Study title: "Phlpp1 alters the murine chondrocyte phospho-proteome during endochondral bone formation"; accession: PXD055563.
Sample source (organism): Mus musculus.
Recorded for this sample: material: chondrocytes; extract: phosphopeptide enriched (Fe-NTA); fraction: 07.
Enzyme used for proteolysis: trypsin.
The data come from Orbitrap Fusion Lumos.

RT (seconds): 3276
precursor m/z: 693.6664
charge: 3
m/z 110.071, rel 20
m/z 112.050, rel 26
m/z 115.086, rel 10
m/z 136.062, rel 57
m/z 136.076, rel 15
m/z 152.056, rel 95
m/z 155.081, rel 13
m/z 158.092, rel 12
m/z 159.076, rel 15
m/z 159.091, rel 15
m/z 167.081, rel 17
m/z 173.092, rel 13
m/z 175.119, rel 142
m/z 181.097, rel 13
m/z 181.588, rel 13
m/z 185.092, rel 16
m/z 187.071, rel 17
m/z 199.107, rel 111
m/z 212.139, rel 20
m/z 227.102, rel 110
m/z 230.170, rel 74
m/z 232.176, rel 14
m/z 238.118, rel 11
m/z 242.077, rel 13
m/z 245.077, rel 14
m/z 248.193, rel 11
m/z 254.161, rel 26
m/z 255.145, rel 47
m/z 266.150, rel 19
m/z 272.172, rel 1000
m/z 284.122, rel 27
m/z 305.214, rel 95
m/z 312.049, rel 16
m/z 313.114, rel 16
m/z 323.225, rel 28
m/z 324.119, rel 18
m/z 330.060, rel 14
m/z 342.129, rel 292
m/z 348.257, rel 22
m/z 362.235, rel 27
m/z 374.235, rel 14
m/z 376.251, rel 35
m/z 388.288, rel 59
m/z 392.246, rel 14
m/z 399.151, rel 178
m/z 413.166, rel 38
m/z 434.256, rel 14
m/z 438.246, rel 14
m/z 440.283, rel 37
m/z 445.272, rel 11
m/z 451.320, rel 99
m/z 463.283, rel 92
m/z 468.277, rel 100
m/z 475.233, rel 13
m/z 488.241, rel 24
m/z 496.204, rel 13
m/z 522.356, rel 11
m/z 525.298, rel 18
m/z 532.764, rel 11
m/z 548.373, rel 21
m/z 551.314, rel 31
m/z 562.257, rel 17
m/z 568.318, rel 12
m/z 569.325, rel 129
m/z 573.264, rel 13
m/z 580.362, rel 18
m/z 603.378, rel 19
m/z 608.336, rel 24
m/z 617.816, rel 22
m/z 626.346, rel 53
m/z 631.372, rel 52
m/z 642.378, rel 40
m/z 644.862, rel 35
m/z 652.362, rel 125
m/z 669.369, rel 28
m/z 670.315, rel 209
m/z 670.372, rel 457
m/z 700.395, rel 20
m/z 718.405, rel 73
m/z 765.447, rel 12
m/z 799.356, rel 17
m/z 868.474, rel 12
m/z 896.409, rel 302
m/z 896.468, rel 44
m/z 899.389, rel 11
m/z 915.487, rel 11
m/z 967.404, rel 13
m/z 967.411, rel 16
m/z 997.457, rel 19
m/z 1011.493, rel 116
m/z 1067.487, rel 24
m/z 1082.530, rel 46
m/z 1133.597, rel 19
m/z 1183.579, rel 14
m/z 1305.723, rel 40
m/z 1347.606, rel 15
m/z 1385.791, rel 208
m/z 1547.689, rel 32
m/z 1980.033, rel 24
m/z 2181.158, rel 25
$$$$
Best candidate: [+304.2071]-YTTPEDATPEPGEDPR (confidence 0.99)
PTMs: a TMTpro tag on the N-terminus; Calculated monoisotopic mass: 2077.9765 Da; Precursor mass error: +0.4 ppm; Taxon: Mus musculus; Observed mass: 2077.977 Da; Order not fixed by the main ion series: P4-E5, G12-D14
Fragment annotation:
m/z 136.076: immonium Y
m/z 155.081: int PG
m/z 158.092: y1-NH3
m/z 159.076: int DA-CO
m/z 173.092: int AT
m/z 175.119: y1
m/z 181.097: int TP-H2O
m/z 187.071: int DA
m/z 199.107: int TP
m/z 227.102: int PE
m/z 245.077: int ED
m/z 254.161: y2-H2O
m/z 255.145: y2-NH3
m/z 272.172: y2
m/z 284.122: int EPG
m/z 305.214: cleaved tag
m/z 324.119: int PED-H2O
m/z 342.129: int PED
m/z 399.151: int PGED
m/z 413.166: int PEDA
m/z 440.283: a1
m/z 468.277: b1
m/z 496.204: int PGEDP
m/z 551.314: b2-H2O
m/z 569.325: b2
m/z 573.264: y5
m/z 642.378: a3
m/z 652.362: b3-H2O
m/z 670.315: y6
m/z 670.372: b3
m/z 799.356: y7
m/z 868.474: a5
m/z 896.409: y8
m/z 896.468: b5
m/z 997.457: y9
m/z 1011.493: b6
m/z 1082.530: b7
m/z 1183.579: b8